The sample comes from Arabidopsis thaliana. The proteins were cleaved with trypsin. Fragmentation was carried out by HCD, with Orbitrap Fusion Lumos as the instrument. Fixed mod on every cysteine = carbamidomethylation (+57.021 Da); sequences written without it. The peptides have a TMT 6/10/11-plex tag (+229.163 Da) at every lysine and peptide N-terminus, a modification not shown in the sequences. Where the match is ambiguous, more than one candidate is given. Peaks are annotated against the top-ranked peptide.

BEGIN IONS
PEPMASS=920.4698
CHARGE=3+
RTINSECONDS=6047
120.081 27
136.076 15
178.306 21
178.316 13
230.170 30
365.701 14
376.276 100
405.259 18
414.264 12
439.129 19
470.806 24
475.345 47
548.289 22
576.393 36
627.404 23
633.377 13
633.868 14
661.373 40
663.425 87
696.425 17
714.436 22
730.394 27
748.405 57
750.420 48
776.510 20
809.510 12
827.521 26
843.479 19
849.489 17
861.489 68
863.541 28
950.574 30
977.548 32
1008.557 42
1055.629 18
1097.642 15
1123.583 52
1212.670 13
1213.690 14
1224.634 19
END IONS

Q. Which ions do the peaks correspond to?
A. 376.276 = y1+; 475.345 = y2+; 576.393 = y3+; 663.425 = y4+; 776.510 = y5+; 863.541 = y6+; 950.574 = y7+; 1097.642 = y8+; 1212.670 = y9+; 548.289 = b4+; 661.373 = b5+; 748.405 = b6+; 861.489 = b7+; 1008.557 = b8+; 1123.583 = b9+; 1224.634 = b10+; 730.394 = b6-H2O+; 843.479 = b7-H2O+; 633.377 = a5+; 439.129 = internal CYD; 120.081 = imm F; 136.076 = imm Y; 230.170 = intact tag

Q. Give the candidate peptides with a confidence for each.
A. GSSSISLFDTCYDFSSLSTVK - very strong
Likely also present: AAIAASLLDASAAEANLGAVGTSEK/3 at m/z 920.51, with 627.404 = b5+; 714.436 = b6+; 750.420 = y5+; 827.521 = b7+; 849.489 = y6+; 977.548 = y8+; 1055.629 = b9+